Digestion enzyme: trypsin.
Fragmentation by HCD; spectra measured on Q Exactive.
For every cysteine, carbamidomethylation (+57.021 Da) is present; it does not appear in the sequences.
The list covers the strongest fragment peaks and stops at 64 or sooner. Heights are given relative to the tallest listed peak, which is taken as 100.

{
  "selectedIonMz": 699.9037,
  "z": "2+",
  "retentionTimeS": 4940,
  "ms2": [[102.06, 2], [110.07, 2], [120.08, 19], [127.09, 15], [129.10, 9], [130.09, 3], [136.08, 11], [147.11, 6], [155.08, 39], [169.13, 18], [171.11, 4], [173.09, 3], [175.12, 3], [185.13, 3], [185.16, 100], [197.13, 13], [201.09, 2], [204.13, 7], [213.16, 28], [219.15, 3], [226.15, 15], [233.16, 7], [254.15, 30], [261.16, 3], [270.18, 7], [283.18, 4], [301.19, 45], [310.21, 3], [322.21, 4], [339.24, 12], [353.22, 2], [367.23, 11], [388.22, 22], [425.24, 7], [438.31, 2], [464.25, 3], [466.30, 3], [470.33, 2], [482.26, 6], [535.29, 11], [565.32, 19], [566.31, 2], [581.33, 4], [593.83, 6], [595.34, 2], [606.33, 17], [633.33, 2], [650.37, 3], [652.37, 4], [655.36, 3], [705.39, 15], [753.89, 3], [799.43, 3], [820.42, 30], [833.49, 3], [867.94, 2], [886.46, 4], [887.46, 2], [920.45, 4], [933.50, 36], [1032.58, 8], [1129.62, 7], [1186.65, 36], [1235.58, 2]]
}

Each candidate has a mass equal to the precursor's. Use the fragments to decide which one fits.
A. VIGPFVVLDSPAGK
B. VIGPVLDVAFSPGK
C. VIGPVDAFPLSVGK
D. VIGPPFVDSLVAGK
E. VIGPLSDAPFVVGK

Answer: B, VIGPVLDVAFSPGK. b and y ions that find a matching peak: 11 for A, 19 for B, 16 for C, 11 for D and 11 for E.

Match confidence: almost certain, 99%
Fragment annotation: a2 185.16, y3 301.19, GP internal 155.08, y9 933.50, y12 1186.65, y8 820.42, GPV internal 254.15, b2 213.16, y4 388.22, F immonium 120.08, y11++ 565.32, PV-CO internal 169.13, y6 606.33, GP-CO internal 127.09, y7 705.39, PV internal 197.13, a4 339.24, y5 535.29, b4 367.23, y1-H2O 129.10, y10 1032.58, y11 1129.62, b3 270.18, y2 204.13, PVLD internal 425.24, y1 147.11, y12++ 593.83, IG internal 171.11, y3-H2O 283.18, b5 466.30, y13++ 650.37, PVL internal 310.21, y1-NH3 130.09, a5 438.31, PVLDVA internal 595.34